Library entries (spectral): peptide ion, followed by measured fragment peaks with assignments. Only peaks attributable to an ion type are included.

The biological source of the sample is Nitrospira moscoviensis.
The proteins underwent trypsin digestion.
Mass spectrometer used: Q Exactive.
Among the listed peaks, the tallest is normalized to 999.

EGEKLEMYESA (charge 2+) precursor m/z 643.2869
90.056 165 y1
102.056 374 a1
104.054 137 M immonium
136.076 999 Y immonium
159.077 144 a2
169.061 49 b2-H2O
177.087 704 y2
187.072 40 b2
270.145 51 b5-H2O^2
288.118 80 a3
315.166 32 int GEK
374.177 34 int LEM
424.153 47 int EMY
426.198 64 b4-H2O
502.273 30 int KLEM
539.292 75 b5-H2O
557.299 37 b5
668.320 70 b6-H2O
686.340 76 b6
799.369 102 b7-H2O
817.383 81 b7
962.423 37 b8-H2O
980.437 35 b8
Assignment confidence: almost certain, 99%

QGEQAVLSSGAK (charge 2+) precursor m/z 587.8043
84.045 210 E-H2O immonium
84.081 350 K-NH3 immonium
86.096 999 L/I immonium
101.071 443 a1
102.055 227 E immonium
129.102 608 y1-H2O
147.113 249 y1
158.091 282 a2
275.171 443 y3
298.105 301 b3-NH3
315.129 448 b3
362.202 448 y4
426.161 386 b4-NH3
449.233 774 y5
497.200 283 b5-NH3
562.318 832 y6
578.796 478 precursor-H2O^2
661.381 508 y7
732.424 336 y8
Assignment confidence: almost certain, 99%